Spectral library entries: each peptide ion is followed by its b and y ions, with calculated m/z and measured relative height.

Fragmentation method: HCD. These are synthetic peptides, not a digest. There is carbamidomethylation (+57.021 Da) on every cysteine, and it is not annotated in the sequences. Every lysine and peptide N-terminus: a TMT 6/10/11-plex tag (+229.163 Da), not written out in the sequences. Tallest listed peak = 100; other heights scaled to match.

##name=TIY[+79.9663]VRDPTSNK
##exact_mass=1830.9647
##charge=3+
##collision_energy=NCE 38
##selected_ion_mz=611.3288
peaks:
331.218 : 12 (b(1)), 376.276 : 14 (y(1)), 388.229 : 7 (y(5)(2+)), 444.302 : 11 (b(2)), 445.743 : 1 (y(6)(2+))
471.754 : 29 (b(5)(2+)), 490.319 : 12 (y(2)), 523.793 : 3 (y(7)(2+)), 529.268 : 100 (b(6)(2+)), 573.327 : 6 (y(8)(2+))
577.351 : 25 (y(3)), 628.318 : 1 (b(8)(2+)), 671.834 : 1 (b(9)(2+)), 678.398 : 10 (y(4)), 687.332 : 10 (b(3))
694.842 : 5 (y(9)(2+)), 728.855 : 5 (b(10)(2+)), 751.384 : 8 (y(10)(2+)), 775.451 : 70 (y(5)), 786.400 : 6 (b(4))
890.478 : 7 (y(6)), 1057.528 : 3 (b(6))
$$$$

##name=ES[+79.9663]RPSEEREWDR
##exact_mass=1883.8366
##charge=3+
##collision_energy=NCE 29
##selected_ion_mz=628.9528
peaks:
175.119 : 100 (y(1)), 290.146 : 2 (y(2)), 341.660 : 2 (b(3)(2+)), 359.213 : 14 (b(1)), 381.188 : 9 (y(5)(2+))
445.709 : 22 (y(6)(2+)), 476.225 : 5 (y(3)), 526.211 : 2 (b(2)), 605.268 : 4 (y(4)), 763.823 : 3 (y(11)(2+))
855.870 : 16 (b(11)(2+)), 995.440 : 4 (b(6))
$$$$

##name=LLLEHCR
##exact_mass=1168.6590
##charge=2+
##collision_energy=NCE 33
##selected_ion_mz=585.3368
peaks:
175.119 : 82 (y(1)), 335.150 : 17 (y(2)), 343.254 : 72 (b(1)), 418.266 : 26 (b(5)(2+)), 456.338 : 49 (b(2))
472.209 : 100 (y(3)), 498.281 : 26 (b(6)(2+)), 569.422 : 34 (b(3)), 601.251 : 24 (y(4)), 698.465 : 97 (b(4))
714.335 : 31 (y(5)), 827.419 : 63 (y(6)), 835.524 : 27 (b(5)), 995.555 : 17 (b(6))
$$$$

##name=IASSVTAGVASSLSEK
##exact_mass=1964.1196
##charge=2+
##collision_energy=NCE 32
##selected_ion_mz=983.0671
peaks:
343.254 : 100 (b(1)), 376.276 : 86 (y(1)), 414.291 : 69 (b(2)), 501.323 : 48 (b(3)), 505.318 : 28 (y(2))
588.355 : 83 (b(4)), 592.350 : 60 (y(3)), 687.424 : 60 (b(5)), 705.434 : 22 (y(4)), 788.472 : 53 (b(6))
792.466 : 26 (y(5)), 859.509 : 31 (b(7)), 879.498 : 40 (y(6)), 916.530 : 52 (b(8)), 950.536 : 59 (y(7))
$$$$

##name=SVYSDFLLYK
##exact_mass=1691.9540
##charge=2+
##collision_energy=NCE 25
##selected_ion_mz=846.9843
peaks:
317.202 : 33 (b(1)), 376.276 : 62 (y(1)), 416.271 : 54 (b(2)), 539.339 : 65 (y(2)), 579.334 : 31 (b(3))
652.423 : 44 (y(3)), 666.366 : 14 (b(4)), 765.507 : 20 (y(4)), 781.393 : 100 (b(5)), 912.576 : 73 (y(5))
928.461 : 19 (b(6)), 1027.603 : 11 (y(6)), 1041.545 : 21 (b(7)), 1114.635 : 14 (y(7)), 1154.630 : 32 (b(8))
1277.698 : 14 (y(8)), 1317.693 : 10 (b(9)), 1376.766 : 6 (y(9))
$$$$

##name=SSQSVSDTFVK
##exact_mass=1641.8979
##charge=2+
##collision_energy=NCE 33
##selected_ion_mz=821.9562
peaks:
317.202 : 31 (b(1)), 376.276 : 100 (y(1)), 404.234 : 22 (b(2)), 475.344 : 32 (y(2)), 532.293 : 31 (b(3))
619.325 : 37 (b(4)), 622.413 : 20 (y(3)), 718.393 : 38 (b(5)), 723.460 : 85 (y(4)), 805.425 : 17 (b(6))
838.487 : 15 (y(5)), 920.452 : 80 (b(7)), 925.519 : 43 (y(6)), 1021.500 : 15 (b(8)), 1024.588 : 15 (y(7))
1111.620 : 20 (y(8)), 1168.568 : 23 (b(9)), 1239.678 : 9 (y(9)), 1267.637 : 26 (b(10)), 1326.710 : 12 (y(10))
$$$$

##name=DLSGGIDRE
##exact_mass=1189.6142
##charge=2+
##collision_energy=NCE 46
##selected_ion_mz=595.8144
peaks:
148.060 : 22 (y(1)), 304.162 : 68 (y(2)), 345.197 : 100 (b(1)), 419.188 : 7 (y(3)), 458.281 : 28 (b(2))
545.313 : 32 (b(3)), 602.335 : 30 (b(4)), 659.356 : 97 (b(5)), 733.348 : 10 (y(7)), 846.432 : 33 (y(8))
887.467 : 20 (b(7))
$$$$

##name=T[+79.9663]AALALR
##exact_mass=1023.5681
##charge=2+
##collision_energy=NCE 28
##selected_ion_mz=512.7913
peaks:
175.119 : 100 (y(1)), 288.203 : 10 (y(2)), 359.240 : 26 (y(3)), 411.184 : 52 (b(1)), 482.221 : 9 (b(2))
543.361 : 23 (y(5)), 553.258 : 26 (b(3)), 614.398 : 75 (y(6)), 666.343 : 29 (b(4)), 737.380 : 42 (b(5))
850.464 : 30 (b(6))
$$$$

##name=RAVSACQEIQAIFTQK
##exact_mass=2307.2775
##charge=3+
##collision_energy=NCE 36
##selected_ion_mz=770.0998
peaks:
303.195 : 2 (y(3)(2+)), 357.727 : 1 (b(5)(2+)), 376.276 : 30 (y(1)), 376.729 : 1 (y(4)(2+)), 386.271 : 2 (b(1))
437.742 : 6 (b(6)(2+)), 501.771 : 19 (b(7)(2+)), 504.334 : 26 (y(2)), 556.377 : 2 (b(3)), 566.293 : 100 (b(8)(2+))
605.382 : 45 (y(3)), 622.835 : 38 (b(9)(2+)), 643.409 : 1 (b(4)), 686.864 : 86 (b(10)(2+)), 722.382 : 52 (b(11)(2+))
752.450 : 72 (y(4)), 778.924 : 10 (b(12)(2+)), 852.459 : 2 (b(13)(2+)), 865.534 : 28 (y(5)), 874.477 : 4 (b(6))
902.982 : 1 (b(14)(2+)), 936.572 : 29 (y(6)), 1002.535 : 5 (b(7)), 1064.630 : 17 (y(7)), 1131.578 : 28 (b(8))
1177.714 : 5 (y(8)), 1244.662 : 11 (b(9)), 1306.757 : 2 (y(9)), 1372.720 : 5 (b(10)), 1443.758 : 7 (b(11))
1556.842 : 2 (b(12))
$$$$

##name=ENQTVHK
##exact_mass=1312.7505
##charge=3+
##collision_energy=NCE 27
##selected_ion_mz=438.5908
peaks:
257.171 : 88 (y(2)(2+)), 306.705 : 15 (y(3)(2+)), 376.276 : 44 (y(1)), 469.748 : 13 (b(6)(2+)), 473.256 : 9 (b(2))
513.335 : 100 (y(2)), 601.314 : 20 (b(3)), 612.403 : 16 (y(3)), 702.362 : 39 (b(4)), 713.451 : 5 (y(4))
801.430 : 32 (b(5))
$$$$

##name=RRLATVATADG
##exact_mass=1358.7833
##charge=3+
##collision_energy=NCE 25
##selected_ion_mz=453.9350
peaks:
191.066 : 38 (y(2)), 262.103 : 4 (y(3)), 463.809 : 4 (b(6)(2+)), 499.327 : 22 (b(7)(2+)), 549.851 : 47 (b(8)(2+))
585.369 : 100 (b(9)(2+)), 642.883 : 37 (b(10)(2+))
$$$$

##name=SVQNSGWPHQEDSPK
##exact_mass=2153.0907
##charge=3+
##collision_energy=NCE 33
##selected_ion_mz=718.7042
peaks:
237.168 : 2 (y(2)(2+)), 317.202 : 8 (b(1)), 376.276 : 22 (y(1)), 416.271 : 9 (b(2)), 466.748 : 2 (y(6)(2+))
473.328 : 50 (y(2)), 535.277 : 32 (y(7)(2+)), 544.329 : 10 (b(3)), 560.361 : 60 (y(3)), 583.804 : 100 (y(8)(2+))
611.812 : 36 (b(9)(2+)), 658.372 : 9 (b(4)), 675.387 : 25 (y(4)), 675.841 : 22 (b(10)(2+)), 676.843 : 5 (y(9)(2+))
705.354 : 2 (y(10)(2+)), 740.363 : 14 (b(11)(2+)), 745.404 : 9 (b(5)), 748.870 : 2 (y(11)(2+)), 797.876 : 16 (b(12)(2+))
802.426 : 55 (b(6)), 804.430 : 38 (y(5)), 841.392 : 5 (b(13)(2+)), 919.455 : 1 (y(14)(2+)), 932.489 : 32 (y(6))
988.505 : 61 (b(7)), 1069.548 : 10 (y(7)), 1166.600 : 11 (y(8)), 1222.617 : 2 (b(9))
$$$$